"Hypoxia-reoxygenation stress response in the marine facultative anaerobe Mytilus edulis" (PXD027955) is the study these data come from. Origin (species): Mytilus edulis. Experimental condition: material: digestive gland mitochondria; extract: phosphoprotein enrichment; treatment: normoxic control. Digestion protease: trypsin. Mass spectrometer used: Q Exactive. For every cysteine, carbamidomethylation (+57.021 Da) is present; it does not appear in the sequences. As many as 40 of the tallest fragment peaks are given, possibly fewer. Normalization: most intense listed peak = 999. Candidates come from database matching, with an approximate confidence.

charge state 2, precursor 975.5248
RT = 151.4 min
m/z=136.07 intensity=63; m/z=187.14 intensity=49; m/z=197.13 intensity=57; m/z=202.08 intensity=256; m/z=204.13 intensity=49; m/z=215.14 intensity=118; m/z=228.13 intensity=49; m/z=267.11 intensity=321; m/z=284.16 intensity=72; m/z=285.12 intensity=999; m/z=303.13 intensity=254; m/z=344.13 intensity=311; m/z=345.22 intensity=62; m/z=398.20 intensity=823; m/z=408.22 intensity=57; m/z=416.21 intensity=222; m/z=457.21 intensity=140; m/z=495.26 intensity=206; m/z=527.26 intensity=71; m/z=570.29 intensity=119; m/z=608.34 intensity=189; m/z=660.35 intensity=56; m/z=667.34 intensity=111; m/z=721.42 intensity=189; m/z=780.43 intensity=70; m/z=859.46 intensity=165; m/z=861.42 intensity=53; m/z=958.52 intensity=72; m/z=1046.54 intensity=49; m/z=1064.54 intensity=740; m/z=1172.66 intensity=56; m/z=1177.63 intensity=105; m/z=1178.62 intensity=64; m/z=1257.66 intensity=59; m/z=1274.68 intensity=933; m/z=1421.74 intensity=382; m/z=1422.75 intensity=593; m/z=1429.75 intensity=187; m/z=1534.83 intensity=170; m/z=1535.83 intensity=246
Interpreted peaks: y2 +GK = 204.13, y4 +GF = 408.22, y5 +S = 495.26, y6 +L = 608.34, y7 +L = 721.42, y10 +PMD = 1064.54, y11 +L = 1177.63, y12 +P = 1274.68, y13 +F = 1421.74, y14 +I = 1534.83, b2 +NS = 202.08, b3 +T = 303.13, b4 +I = 416.21, y10-H2O = 1046.54, y12-NH3 = 1257.66, b3-H2O = 285.12, b4-H2O = 398.20, int(TI-CO) = 187.14, int(TI-H2O) = 197.13, int(TI) = 215.14, int(PMD) = 344.13, int(LPMD) = 457.21, int(PMDLL) = 570.29, int(PLPMDL) = 667.34, y13 iso1 = 1422.75, y14 iso1 = 1535.83
Possible peptides:
#1 NSTIIFPLPMDLLSGFGK - firm
Modifications: none; Precursor mass error: +0.9 ppm; Matched intensity: 84%; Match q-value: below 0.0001; Measured neutral mass: 1949.035 Da; Residues whose order the peaks leave open: N1-S2, P9-D11, G15-F16, G17-K18